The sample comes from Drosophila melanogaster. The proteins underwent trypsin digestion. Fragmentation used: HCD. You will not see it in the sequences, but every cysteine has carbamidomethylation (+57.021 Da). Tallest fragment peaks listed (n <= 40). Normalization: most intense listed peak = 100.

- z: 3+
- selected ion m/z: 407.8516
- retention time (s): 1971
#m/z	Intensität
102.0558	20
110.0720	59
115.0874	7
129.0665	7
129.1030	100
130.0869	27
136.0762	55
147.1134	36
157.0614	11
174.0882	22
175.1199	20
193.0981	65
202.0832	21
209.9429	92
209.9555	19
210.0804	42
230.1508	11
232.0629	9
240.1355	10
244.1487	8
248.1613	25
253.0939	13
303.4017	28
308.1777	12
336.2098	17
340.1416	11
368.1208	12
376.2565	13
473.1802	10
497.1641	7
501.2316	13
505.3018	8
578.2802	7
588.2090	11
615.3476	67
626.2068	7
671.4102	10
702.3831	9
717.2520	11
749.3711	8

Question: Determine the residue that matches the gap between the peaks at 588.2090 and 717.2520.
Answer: Gap 129.0430: glutamate (E), residue mass 129.0426.

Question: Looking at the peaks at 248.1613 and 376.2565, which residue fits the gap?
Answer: Here the gap is 128.0952, a match for lysine (K) with its residue mass of 128.0950.

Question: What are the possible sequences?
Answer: GYHDDEEKTK [99%]

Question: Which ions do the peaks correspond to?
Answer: 102.0558 [E immonium]; 110.0720 [H immonium]; 129.1030 [y1-H2O+]; 130.0869 [y1-NH3+]; 136.0762 [Y immonium]; 147.1134 [y1+]; 193.0981 [a2+]; 230.1508 [y2-H2O+]; 244.1487 [y4-H2O++]; 248.1613 [y2+]; 340.1416 [b3-H2O+]; 368.1208 [int(HDD)]; 376.2565 [y3+]; 473.1802 [b4+]; 497.1641 [int(HDDE)]; 501.2316 [y8++]; 505.3018 [y4+]; 588.2090 [b5+]; 717.2520 [b6+]; 749.3711 [y6+]